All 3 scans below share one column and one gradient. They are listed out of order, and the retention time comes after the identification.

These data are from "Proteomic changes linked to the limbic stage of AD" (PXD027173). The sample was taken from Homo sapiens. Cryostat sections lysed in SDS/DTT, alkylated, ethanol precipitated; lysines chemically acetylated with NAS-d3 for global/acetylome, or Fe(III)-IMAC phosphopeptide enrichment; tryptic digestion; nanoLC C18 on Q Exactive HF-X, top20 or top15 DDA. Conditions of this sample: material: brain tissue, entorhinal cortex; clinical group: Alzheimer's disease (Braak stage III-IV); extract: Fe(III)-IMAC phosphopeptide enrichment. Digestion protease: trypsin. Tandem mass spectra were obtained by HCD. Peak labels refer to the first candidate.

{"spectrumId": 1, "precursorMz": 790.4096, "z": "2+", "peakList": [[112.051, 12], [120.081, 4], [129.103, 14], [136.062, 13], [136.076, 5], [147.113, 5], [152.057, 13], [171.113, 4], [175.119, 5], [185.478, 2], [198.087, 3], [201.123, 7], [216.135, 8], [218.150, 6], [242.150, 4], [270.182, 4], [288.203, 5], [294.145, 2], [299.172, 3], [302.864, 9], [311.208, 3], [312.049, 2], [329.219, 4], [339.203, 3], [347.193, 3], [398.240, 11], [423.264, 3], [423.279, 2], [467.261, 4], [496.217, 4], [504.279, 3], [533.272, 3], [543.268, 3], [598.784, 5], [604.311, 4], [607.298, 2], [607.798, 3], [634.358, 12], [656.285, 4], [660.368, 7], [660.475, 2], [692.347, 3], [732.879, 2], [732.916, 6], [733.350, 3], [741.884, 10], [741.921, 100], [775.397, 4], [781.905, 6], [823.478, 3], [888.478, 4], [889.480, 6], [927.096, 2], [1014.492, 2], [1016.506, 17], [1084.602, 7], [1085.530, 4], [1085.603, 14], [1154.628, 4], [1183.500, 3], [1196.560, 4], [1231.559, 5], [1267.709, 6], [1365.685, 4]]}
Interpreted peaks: 175.119 y1, 288.203 y2, 504.279 y4, 660.368 y6, 775.397 y7, 888.478 y8, 1084.602 y10, 216.135 b2, 329.219 b3, 496.217 b4, 311.208 b3-H2O, 398.240 b4-H3PO4
Likeliest peptide: SKLS(+79.97)PVLDGVSELR - 99%
tR = 109.4 min

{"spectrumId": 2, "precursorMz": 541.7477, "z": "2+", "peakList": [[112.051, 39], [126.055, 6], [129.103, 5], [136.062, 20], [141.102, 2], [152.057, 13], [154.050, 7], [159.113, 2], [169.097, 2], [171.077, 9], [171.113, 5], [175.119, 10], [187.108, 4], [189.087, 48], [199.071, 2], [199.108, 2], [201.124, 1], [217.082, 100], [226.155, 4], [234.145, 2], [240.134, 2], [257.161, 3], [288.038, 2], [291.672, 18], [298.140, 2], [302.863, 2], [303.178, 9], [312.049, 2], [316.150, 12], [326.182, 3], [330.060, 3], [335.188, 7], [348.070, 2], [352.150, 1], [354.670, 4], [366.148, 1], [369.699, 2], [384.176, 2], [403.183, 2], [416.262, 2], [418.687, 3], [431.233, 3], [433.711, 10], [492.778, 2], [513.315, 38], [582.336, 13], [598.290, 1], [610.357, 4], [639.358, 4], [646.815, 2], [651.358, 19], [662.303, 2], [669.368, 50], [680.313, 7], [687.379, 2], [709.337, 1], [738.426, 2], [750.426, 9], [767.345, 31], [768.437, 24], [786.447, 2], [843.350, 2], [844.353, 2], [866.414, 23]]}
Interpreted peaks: 175.119 y1, 303.178 y2, 416.262 y3, 513.315 y4, 257.161 y4^2, 680.313 y5, 767.345 y6, 384.176 y6^2, 866.414 y7, 433.711 y7^2, 217.082 b2, 316.150 b3, 403.183 b4, 582.336 y5-H3PO4, 662.303 y5-H2O, 291.672 y5-H3PO4^2, 669.368 y6-H3PO4, 335.188 y6-H3PO4^2, 768.437 y7-H3PO4, 199.071 b2-H2O, 298.140 b3-H2O, 189.087 a2, 159.113 int. VS-CO, 169.097 int. VS-H2O, 187.108 int. VS
Likeliest peptide: SEVSS(+79.97)PIQR - 99%
tR = 38.6 min

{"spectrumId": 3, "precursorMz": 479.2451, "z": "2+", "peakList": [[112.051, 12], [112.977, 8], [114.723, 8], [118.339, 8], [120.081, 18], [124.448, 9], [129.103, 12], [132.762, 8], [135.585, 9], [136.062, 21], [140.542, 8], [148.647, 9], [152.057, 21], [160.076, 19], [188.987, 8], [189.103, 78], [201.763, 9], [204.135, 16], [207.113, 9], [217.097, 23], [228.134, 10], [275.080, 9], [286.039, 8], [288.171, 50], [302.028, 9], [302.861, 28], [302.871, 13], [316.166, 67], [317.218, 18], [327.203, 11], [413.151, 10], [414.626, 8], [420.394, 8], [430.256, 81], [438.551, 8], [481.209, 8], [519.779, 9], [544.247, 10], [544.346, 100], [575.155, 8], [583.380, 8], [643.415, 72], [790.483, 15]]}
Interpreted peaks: 204.135 y2, 317.218 y3, 544.346 y5, 643.415 y6, 790.483 y7, 129.103 y1-H2O, 217.097 b2-H3PO4, 316.166 b3-H3PO4, 430.256 p-H3PO4^2, 228.134 int. LN, 327.203 int. VLN, 120.081 imm F
Likeliest peptide: S(+79.97)FVLNLGK - 99%
tR = 110.2 min